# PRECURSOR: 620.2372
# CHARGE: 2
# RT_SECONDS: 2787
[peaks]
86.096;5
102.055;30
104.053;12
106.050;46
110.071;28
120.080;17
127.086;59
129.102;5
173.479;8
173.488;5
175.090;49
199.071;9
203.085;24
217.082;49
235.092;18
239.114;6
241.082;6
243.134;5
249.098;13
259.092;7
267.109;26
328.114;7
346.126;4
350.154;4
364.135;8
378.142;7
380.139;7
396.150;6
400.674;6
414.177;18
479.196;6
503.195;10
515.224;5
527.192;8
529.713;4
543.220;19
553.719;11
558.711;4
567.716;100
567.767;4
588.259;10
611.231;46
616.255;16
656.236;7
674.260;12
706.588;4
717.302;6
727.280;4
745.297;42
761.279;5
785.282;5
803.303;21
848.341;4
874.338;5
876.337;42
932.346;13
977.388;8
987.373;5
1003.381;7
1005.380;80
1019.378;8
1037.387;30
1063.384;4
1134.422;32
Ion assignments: {"y1+ +S": 106.050, "y2+ +E": 235.092, "y3+ +E": 364.135, "y6+ +HEM": 761.279, "y8+ +FE": 1037.387, "b2+ +AM": 203.085, "b3+ +F": 350.154, "b4+ +E": 479.196, "b5+ +H": 616.255, "b6+ +E": 745.297, "b7+ +M": 876.337, "b8+ +E": 1005.380, "b8++": 503.195, "b9+ +E": 1134.422, "b9++": 567.716, "y2-H2O+": 217.082, "y3-H2O+": 346.126, "y8-H2O+": 1019.378, "b6-H2O+": 727.280, "b8-H2O+": 987.373, "b9-H2O++": 558.711, "a2+": 175.090, "a5+": 588.259, "a6+": 717.302, "a7+": 848.341, "a8+": 977.388, "parent-H2O++": 611.231, "internal-EH-CO": 239.114, "internal-EE-H2O": 241.082, "internal-EH-H2O": 249.098, "internal-EE": 259.092, "internal-EH": 267.109, "internal-EHE-H2O": 378.142, "internal-EHE": 396.150, "internal-FEH": 414.177, "internal-EHEM": 527.192, "internal-FEHE": 543.220, "imm E": 102.055, "imm M": 104.053, "imm H": 110.071, "imm F": 120.080}
Peptide: AMFEHEMEES
Match probability: 0.99
Competing matches: nothing close
Elemental formula: C51H74N12O20S2; Theoretical neutral mass: 1238.4584 Da; Explained intensity: 80%; Backbone bonds with an ion: 8 of 9; Observed mass: 1238.460 Da

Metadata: Material from Homo sapiens was analysed. The sample: run type: fraction series; strain: SK-N-MC expressing HLA-A*02:01; material: cells; health: Ewing sarcoma; treatment: interferon gamma; dose: 100 IU/mL; time: 24 h; extract: HLA class I peptides (bb7.2 immunoprecipitation); fraction: 5. Data were acquired on peptides that had not been treated with a protease. How were the spectra acquired? On Orbitrap Fusion, using HCD.